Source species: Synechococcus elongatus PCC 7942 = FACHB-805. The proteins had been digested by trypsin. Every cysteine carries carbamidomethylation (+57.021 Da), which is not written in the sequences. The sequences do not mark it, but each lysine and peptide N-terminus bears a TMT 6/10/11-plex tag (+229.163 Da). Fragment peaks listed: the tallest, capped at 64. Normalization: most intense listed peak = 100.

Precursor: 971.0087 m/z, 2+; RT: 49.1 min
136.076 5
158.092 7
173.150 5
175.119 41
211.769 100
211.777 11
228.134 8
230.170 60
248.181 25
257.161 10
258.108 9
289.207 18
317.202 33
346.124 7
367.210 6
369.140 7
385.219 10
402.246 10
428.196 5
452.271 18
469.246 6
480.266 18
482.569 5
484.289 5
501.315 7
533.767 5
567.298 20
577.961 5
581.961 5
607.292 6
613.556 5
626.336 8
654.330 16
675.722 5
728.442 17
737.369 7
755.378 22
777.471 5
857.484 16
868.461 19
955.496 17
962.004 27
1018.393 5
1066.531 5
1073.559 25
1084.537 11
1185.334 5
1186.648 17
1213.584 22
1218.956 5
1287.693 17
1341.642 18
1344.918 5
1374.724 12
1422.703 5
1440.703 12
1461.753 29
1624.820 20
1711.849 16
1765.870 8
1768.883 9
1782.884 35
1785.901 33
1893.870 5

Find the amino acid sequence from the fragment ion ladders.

The precursor ion (m/z 971.0087, charge 2+) has a neutral mass of 1940.003 Da.

Stepping through the y ions from the C-terminus, beginning from water plus a proton (19.018):
y1 175.119: +156.101 = R
y3 402.246: +227.127 = a mass that would fit A + R, or L/I + N, or Q + V
y4 501.315: +99.069 = V
y6 728.442: +227.127 = a mass that would fit A + R, or L/I + N, or Q + V
y7 857.484: +129.042 = E
y9 1073.559: +216.075 = a mass that would fit D + T, or E + S
y10 1186.648: +113.089 = L/I
y11 1287.693: +101.045 = T
y12 1374.724: +87.031 = S
y13 1461.753: +87.029 = S
y14 1624.820: +163.067 = Y
What is left from the last y ion to MH+: 316.19 = S with the terminal +229.16

The b ladder begins at 1.007 (a proton) and is read from the N-terminus:
b1 317.202: +316.195 = S with the terminal +229.16
b2 480.266: +163.064 = Y
b3 567.298: +87.032 = S
b4 654.330: +87.032 = S
b5 755.378: +101.048 = T
b6 868.461: +113.083 = L/I
b7 955.496: +87.035 = S
b8 1084.537: +129.041 = E
b9 1213.584: +129.047 = E
b10 1341.642: +128.058 = Q
b11 1440.703: +99.061 = V

These steps get as far as SYSSTLSEEQVV<gap 227.127>R, leaving the gaps open. Mass does not tell L from I, so L stands for either.

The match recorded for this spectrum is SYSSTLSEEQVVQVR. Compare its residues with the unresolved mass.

227.127 Da is QV, whose residues add up to 227.127.
Its calculated mass is 1940.005 Da, and the precursor gives 1940.003.

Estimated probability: 0.99
Peak assignments: {"175.119": "y1", "402.246": "y3", "501.315": "y4", "728.442": "y6", "857.484": "y7", "1073.559": "y9", "1186.648": "y10", "1287.693": "y11", "1374.724": "y12", "1461.753": "y13", "1624.820": "y14", "317.202": "b1", "480.266": "b2", "567.298": "b3", "654.330": "b4", "755.378": "b5", "868.461": "b6", "955.496": "b7", "1084.537": "b8", "1213.584": "b9", "1341.642": "b10", "1440.703": "b11", "158.092": "y1-NH3", "257.161": "y2-NH3", "385.219": "y3-NH3", "484.289": "y4-NH3", "737.369": "b5-H2O", "1066.531": "b8-H2O", "1422.703": "b11-H2O", "289.207": "a1", "452.271": "a2", "626.336": "a4", "962.004": "prec-H2O++", "228.134": "int QV", "258.108": "int EQ", "346.124": "int SEE", "136.076": "immonium Y", "230.170": "whole tag"}